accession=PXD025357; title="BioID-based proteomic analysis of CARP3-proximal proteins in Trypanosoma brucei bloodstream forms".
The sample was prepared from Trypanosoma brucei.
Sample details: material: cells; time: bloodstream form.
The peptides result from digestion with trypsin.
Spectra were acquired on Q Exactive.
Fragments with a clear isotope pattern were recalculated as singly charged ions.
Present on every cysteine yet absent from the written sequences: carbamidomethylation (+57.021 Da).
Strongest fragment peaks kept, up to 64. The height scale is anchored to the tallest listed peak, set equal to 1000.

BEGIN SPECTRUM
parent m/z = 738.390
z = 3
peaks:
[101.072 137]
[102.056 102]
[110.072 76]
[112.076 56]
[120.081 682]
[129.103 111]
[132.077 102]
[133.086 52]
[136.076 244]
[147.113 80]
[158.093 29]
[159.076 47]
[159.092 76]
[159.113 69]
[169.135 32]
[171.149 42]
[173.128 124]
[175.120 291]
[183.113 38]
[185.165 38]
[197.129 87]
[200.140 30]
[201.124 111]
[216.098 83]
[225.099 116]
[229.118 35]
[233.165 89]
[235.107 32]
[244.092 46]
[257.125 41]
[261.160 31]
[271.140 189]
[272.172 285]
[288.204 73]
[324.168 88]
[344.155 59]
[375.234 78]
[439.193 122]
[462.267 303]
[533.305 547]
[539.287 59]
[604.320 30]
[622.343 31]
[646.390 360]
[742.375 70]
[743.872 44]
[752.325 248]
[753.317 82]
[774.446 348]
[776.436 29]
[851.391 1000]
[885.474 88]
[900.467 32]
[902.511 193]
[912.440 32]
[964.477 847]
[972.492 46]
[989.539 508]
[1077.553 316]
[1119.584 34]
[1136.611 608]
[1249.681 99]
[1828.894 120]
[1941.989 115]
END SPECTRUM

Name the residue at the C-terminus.
It is arginine (R).

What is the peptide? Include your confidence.
1) SHVDPSEVLIFSQQLASSLR [99%]

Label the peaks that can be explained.
175.120: y1 | 288.204: y2 | 375.234: y3 | 462.267: y4 | 533.305: y5 | 646.390: y6 | 774.446: y7 | 902.511: y8 | 989.539: y9 | 1136.611: y10 | 1249.681: y11 | 225.099: b2 | 324.168: b3 | 439.193: b4 | 752.325: b7 | 851.391: b8 | 964.477: b9 | 1077.553: b10 | 539.287: b10++ | 158.093: y1-NH3 | 885.474: y8-NH3 | 1119.584: y10-NH3 | 159.076: internal AS | 173.128: internal SL-CO | 183.113: internal SL-H2O | 201.124: internal SL | 216.098: internal SQ | 229.118: internal EV | 233.165: internal IF-CO | 235.107: internal FS | 257.125: internal QQ | 261.160: internal IF | 344.155: internal SQQ | 101.072: Q immonium | 102.056: E immonium | 110.072: H immonium | 120.081: F immonium

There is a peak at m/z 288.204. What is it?
Peak m/z 288.204 -> y2: the last 2 residues (LR), charge 1+.